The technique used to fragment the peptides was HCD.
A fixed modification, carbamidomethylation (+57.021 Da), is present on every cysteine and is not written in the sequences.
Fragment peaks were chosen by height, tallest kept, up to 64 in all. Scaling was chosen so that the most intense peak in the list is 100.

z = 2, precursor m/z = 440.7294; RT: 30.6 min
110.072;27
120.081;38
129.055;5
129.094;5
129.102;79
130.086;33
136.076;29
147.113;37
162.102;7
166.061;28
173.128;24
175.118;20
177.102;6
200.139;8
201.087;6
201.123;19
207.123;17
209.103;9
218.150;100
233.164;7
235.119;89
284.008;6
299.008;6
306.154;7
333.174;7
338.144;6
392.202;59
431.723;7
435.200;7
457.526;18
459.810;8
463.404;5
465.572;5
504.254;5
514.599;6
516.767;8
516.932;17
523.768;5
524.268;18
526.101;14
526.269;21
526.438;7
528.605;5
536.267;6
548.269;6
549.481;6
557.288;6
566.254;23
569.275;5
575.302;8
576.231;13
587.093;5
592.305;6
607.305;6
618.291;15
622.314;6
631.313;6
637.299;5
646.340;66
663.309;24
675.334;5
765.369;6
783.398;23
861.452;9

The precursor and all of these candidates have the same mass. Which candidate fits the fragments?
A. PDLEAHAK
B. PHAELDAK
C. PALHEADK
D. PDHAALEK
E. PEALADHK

Final answer: B, PHAELDAK. Count the b and y ions that match: 5 for A, 11 for B, 4 for C, 3 for D and 3 for E.

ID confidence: 99%
Fragment matches:
m/z 110.072: H immonium
m/z 129.102: y1-18
m/z 130.086: y1-17
m/z 147.113: y1
m/z 200.139: y2-18
m/z 201.087: internal AE
m/z 201.123: y2-17
m/z 207.123: a2
m/z 209.103: internal HA
m/z 218.150: y2
m/z 235.119: b2
m/z 306.154: b3
m/z 333.174: y3
m/z 338.144: internal HAE
m/z 392.202: y7^2
m/z 431.723: parent-18^2
m/z 435.200: b4
m/z 557.288: y5-18
m/z 575.302: y5
m/z 646.340: y6
m/z 663.309: b6
m/z 783.398: y7